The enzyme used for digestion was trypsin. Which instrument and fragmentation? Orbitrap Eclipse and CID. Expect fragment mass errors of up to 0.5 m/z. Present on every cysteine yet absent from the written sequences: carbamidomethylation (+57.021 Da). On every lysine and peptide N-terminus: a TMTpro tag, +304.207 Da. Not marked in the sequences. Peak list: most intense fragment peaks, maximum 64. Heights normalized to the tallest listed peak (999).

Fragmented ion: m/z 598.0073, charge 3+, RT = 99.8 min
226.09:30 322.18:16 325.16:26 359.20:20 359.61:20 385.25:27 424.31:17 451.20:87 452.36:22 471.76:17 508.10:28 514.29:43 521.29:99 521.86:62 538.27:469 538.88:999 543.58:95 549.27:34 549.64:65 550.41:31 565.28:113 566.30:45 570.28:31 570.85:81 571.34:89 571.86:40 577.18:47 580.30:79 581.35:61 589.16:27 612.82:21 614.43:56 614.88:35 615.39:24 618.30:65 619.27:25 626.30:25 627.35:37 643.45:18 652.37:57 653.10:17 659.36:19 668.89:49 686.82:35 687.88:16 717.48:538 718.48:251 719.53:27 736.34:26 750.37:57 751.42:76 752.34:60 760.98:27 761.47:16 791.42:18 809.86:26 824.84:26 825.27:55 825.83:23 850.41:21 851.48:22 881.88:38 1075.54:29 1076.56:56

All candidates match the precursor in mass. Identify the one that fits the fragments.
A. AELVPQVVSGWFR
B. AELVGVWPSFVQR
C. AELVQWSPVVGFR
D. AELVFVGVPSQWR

A
Ion matches (b and y): 10 for A, 5 for B, 7 for C and 4 for D.

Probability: 99%
Explained peaks: 717.48 = b4, 538.27 = y9++, 718.48 = b4 iso1, 565.28 = y4, 521.29 = b7++, 571.34 = b8++, 751.42 = y6, 652.37 = y5, 614.43 = b9++, 566.30 = y4 iso1, 1075.54 = y9, 850.41 = y7, 322.18 = y2